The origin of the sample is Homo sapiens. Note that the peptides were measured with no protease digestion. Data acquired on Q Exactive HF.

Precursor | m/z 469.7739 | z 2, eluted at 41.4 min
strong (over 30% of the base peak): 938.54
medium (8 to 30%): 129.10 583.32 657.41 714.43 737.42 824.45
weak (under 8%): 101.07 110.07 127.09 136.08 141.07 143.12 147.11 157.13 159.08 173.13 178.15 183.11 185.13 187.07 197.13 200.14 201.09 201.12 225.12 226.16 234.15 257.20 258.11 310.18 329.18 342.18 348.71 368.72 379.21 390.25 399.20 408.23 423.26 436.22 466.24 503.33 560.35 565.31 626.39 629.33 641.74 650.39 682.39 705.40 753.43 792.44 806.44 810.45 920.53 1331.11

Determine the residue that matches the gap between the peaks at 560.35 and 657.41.
The interval measures 97.06 and matches proline (P), residue mass 97.05.

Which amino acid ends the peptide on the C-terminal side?
The residue is lysine (K).

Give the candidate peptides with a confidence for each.
* (pyro)-QLGPGLRSK, 99%

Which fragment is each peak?
101.07 -> immonium Q, 129.10 -> y1-H2O, 147.11 -> y1, 197.13 -> a2, 225.12 -> b2, 234.15 -> y2, 348.71 -> y7-H2O++, 390.25 -> y3, 408.23 -> a5, 436.22 -> b5, 503.33 -> y4, 560.35 -> y5, 657.41 -> y6, 705.40 -> b7, 714.43 -> y7, 792.44 -> b8, 938.54 -> precursor

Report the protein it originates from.
Mitochondrial import receptor subunit TOM40 homolog (TOMM40, O96008), residues 167 to 175.

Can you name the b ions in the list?
b2, b5, b7 and b8.